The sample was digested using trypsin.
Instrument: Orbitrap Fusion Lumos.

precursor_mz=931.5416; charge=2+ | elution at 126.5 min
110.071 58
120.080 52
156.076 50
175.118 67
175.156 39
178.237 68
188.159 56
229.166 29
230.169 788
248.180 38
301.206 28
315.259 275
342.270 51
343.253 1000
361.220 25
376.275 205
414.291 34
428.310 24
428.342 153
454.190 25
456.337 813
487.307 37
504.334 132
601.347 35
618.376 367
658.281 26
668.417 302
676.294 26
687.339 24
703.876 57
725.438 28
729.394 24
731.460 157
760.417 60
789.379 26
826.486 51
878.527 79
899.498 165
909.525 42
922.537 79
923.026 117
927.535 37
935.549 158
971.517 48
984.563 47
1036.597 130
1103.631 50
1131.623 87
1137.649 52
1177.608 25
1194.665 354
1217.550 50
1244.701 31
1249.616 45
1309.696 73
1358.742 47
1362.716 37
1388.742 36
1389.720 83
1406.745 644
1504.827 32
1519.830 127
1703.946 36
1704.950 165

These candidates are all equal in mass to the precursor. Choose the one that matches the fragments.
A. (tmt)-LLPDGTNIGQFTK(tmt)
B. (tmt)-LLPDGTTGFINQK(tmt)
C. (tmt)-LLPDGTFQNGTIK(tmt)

Pick B, (tmt)-LLPDGTTGFINQK(tmt).

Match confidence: firm
Annotated peaks:
| m/z | ion |
|---|---|
| 120.080 | immonium F |
| 230.169 | whole tag |
| 315.259 | a1 |
| 343.253 | b1 |
| 376.275 | y1 |
| 428.342 | a2 |
| 456.337 | b2 |
| 487.307 | y2-NH3 |
| 504.334 | y2 |
| 601.347 | y3-NH3 |
| 618.376 | y3 |
| 668.417 | b4 |
| 703.876 | y11^2+ |
| 725.438 | b5 |
| 731.460 | y4 |
| 760.417 | y12^2+ |
| 826.486 | b6 |
| 878.527 | y5 |
| 909.525 | b7-H2O |
| 922.537 | precursor-H2O^2+ |
| 923.026 | precursor-NH3^2+ |
| 927.535 | b7 |
| 935.549 | y6 |
| 984.563 | b8 |
| 1036.597 | y7 |
| 1103.631 | a9 |
| 1131.623 | b9 |
| 1137.649 | y8 |
| 1194.665 | y9 |
| 1244.701 | b10 |
| 1309.696 | y10 |
| 1358.742 | b11 |
| 1388.742 | y11-H2O |
| 1389.720 | y11-NH3 |
| 1406.745 | y11 |
| 1519.830 | y12 |